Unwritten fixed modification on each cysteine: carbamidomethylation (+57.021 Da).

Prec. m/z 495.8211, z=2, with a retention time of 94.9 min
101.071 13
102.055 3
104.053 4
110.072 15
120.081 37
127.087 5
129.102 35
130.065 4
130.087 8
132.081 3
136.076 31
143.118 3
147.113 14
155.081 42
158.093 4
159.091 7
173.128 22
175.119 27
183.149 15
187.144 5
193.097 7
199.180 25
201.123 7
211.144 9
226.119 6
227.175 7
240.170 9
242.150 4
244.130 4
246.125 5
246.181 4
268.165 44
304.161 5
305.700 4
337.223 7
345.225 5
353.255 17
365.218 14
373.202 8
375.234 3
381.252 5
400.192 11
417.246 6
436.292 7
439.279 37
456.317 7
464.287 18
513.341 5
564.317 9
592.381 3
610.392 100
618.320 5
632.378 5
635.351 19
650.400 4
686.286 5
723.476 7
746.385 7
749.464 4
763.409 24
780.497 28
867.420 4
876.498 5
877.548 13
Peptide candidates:
1. LPGLPGPLVK | 99%
Modified residues: none | Formula: C48H83N11O11 | Calculated monoisotopic mass: 989.6274 Da | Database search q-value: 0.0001 | Source protein: Macrophage-expressed gene 1 protein (Mpeg1, A1L314) | Location: 319-328 | Species: Mus musculus | Measured neutral mass: 989.628 Da | Order not shown by the fragments: none
Explained peaks:
101.071 13 none
102.055 3 none
104.053 4 none
110.072 15 none
120.081 37 none
127.087 5 none
129.102 35 y1-18
130.065 4 none
130.087 8 y1-17
132.081 3 none
136.076 31 none
143.118 3 none
147.113 14 y1
155.081 42 none
158.093 4 none
159.091 7 none
173.128 22 none
175.119 27 none
183.149 15 a2
187.144 5 none
193.097 7 none
199.180 25 none
201.123 7 none
211.144 9 b2
226.119 6 none
227.175 7 none
240.170 9 a3
242.150 4 none
244.130 4 none
246.125 5 none
246.181 4 y2
268.165 44 b3
304.161 5 none
305.700 4 y6(2+)
337.223 7 none
345.225 5 none
353.255 17 a4
365.218 14 internal PGLP
373.202 8 none
375.234 3 none
381.252 5 b4
400.192 11 none
417.246 6 none
436.292 7 none
439.279 37 y9(2+)
456.317 7 y4
464.287 18 internal PGPLV
513.341 5 y5
564.317 9 none
592.381 3 none
610.392 100 y6
618.320 5 none
632.378 5 b7
635.351 19 none
650.400 4 none
686.286 5 none
723.476 7 y7
746.385 7 none
749.464 4 none
763.409 24 none
780.497 28 y8
867.420 4 none
876.498 5 none
877.548 13 y9

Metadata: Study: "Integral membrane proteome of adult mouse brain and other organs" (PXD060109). Organism: Mus musculus. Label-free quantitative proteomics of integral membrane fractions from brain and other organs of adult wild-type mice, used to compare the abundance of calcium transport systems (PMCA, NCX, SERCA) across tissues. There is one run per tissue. Conditions of this sample: genotype: wild type; material: intestine; extract: integral membrane fraction (carbonate-extracted); time: adult. Peptides were produced with trypsin as the protease.